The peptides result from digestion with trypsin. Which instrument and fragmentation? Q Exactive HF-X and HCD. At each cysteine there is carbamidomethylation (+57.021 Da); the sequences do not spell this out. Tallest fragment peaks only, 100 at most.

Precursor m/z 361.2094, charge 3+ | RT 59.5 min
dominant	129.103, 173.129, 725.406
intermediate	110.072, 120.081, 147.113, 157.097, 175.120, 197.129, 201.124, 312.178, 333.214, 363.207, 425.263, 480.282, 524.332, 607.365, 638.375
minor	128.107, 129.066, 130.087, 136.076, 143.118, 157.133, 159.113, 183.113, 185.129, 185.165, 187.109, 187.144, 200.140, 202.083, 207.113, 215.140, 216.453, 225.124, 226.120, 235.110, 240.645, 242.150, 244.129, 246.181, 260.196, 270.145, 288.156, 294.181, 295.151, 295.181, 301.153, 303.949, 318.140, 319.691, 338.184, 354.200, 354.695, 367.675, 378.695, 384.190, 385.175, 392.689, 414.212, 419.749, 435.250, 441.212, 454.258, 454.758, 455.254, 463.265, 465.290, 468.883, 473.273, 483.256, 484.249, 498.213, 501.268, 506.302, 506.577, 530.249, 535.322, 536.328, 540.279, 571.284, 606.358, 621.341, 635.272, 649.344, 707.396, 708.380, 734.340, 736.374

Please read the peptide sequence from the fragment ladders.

Neutral mass 1080.606 Da (precursor m/z 361.2094, 3+).

y ions: C-terminus first, starting mass water plus a proton (19.018):
y1 175.120: +156.102 = R
y2 312.178: +137.058 = H
y3 425.263: +113.085 = L/I
y4 524.332: +99.069 = V
y5 638.375: +114.043 = N
y6 725.406: +87.031 = S
What is left from the last y ion to MH+: 356.21 = an open gap

b fragments, read from the N-terminus, starting with one proton (1.007):
b? 157.097: +156.090 = a mass that would fit R, or G + V
b? 244.129: +87.032 = S

Joining the ladders at b 244.129 and y 725.406: 113.09 = L/I

Reading, N- to C-terminus: [gap 156.090]SLSNVLHR (unresolved stretches are given as masses). Read L as L or I.

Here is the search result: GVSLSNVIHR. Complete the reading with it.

The gap of 156.090 is GV, calculated 156.090.
Calculated mass 1080.604 Da; observed 1080.606 Da.

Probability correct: 99%
Ions assigned: H immonium at 110.072, a2 at 129.103, b2 at 157.097, VS-CO internal at 159.113, SL-CO internal at 173.129, y1 at 175.120, SL-H2O internal at 183.113, VS internal at 187.109, SL internal at 201.124, SN internal at 202.083, b3-H2O at 226.120, b3 at 244.129, SLS-H2O internal at 270.145, SLS internal at 288.156, y2-NH3 at 295.151, SNV internal at 301.153, y2 at 312.178, y5^2+ at 319.691, y6-H2O^2+ at 354.200, y6-NH3^2+ at 354.695, y6^2+ at 363.207, y7^2+ at 419.749, y3 at 425.263, b9^2+ at 454.258, y8^2+ at 463.265, y4 at 524.332, b6-H2O at 540.279, y5-NH3 at 621.341, y5 at 638.375, y6-H2O at 707.396, y6-NH3 at 708.380, y6 at 725.406